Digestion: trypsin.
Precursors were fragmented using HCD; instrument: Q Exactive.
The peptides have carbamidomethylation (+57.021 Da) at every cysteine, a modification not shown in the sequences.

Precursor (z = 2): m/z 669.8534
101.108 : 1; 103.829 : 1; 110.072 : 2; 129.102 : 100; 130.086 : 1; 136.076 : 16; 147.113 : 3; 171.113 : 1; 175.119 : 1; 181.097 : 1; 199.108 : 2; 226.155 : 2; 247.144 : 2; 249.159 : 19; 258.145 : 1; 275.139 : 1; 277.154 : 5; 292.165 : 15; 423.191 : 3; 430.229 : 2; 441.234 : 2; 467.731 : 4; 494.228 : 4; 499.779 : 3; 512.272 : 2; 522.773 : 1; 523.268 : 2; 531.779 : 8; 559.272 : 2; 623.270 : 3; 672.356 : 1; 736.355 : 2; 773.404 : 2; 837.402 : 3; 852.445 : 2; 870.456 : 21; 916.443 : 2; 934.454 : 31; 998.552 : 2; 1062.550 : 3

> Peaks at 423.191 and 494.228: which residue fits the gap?
The difference is 71.037, which corresponds to alanine (A), residue mass 71.037.

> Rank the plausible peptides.
IYKPTIEAM(+15.99)EK
Confidence in the match: near certain, 99%
Other candidates: none found

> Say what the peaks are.
101.108 immonium K
129.102 y1-H2O
130.086 y1-NH3
136.076 immonium Y
147.113 y1
249.159 a2
258.145 y2-H2O
277.154 b2
423.191 y3
430.229 y4-CH4SO
441.234 internal PTIE
467.731 y8 2+
494.228 y4
499.779 y9-CH4SO 2+
512.272 internal PTIEA
522.773 y9-H2O 2+
523.268 b9-H2O 2+
531.779 y9 2+
559.272 y5-CH4SO
623.270 y5
672.356 y6-CH4SO
736.355 y6
773.404 y7-CH4SO
837.402 y7
870.456 y8-CH4SO
916.443 y8-H2O
934.454 y8
998.552 y9-CH4SO
1062.550 y9

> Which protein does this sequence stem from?
Phosphoribosylamine--glycine ligase (purD, A3DEU8, Acetivibrio thermocellus), residues 249 to 259.

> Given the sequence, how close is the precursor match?
Taking 669.8523 as the calculated m/z, the error equals +1.6 ppm.

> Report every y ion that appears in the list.
y1, y3, y4, y5, y6, y7, y8 and y9.